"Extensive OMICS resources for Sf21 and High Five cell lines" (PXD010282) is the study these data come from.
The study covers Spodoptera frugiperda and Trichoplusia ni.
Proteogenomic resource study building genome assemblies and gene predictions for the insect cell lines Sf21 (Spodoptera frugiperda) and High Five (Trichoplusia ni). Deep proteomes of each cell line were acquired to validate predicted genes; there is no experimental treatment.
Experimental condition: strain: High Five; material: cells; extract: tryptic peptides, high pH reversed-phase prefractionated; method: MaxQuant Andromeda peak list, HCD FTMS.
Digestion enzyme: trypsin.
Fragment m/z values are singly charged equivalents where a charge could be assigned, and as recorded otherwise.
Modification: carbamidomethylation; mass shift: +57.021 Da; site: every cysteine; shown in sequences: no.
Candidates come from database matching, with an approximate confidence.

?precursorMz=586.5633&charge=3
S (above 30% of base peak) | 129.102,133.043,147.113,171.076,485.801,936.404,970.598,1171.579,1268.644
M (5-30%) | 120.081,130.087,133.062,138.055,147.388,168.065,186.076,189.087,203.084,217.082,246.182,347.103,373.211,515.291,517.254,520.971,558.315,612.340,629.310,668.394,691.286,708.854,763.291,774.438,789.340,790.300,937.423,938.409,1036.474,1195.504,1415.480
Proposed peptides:
  TDCGECVFCHDMVK, probability 0.99
Modifications: only the fixed ones | Chemical formula: C70H108N20O25S4 | Calculated mass: 1756.6677 Da | Explained intensity: 36% | Backbone bonds with an ion: 8 of 13 | Neutral mass: 1756.668 Da | Order not fixed by the main ion series: T1-D2, G4-E5, C6-V7, H10-M12
Explained peaks: 120.08 is immonium F, 129.10 is y1-18, 130.09 is y1-17, 133.04 is immonium C(cam), 147.11 is y1, 189.09 is a2, 217.08 is b2, 246.18 is y2, 347.10 is internal CGE, 629.31 is y5, 691.29 is y11^2, 789.34 is y6, 936.40 is y7, 1195.50 is y9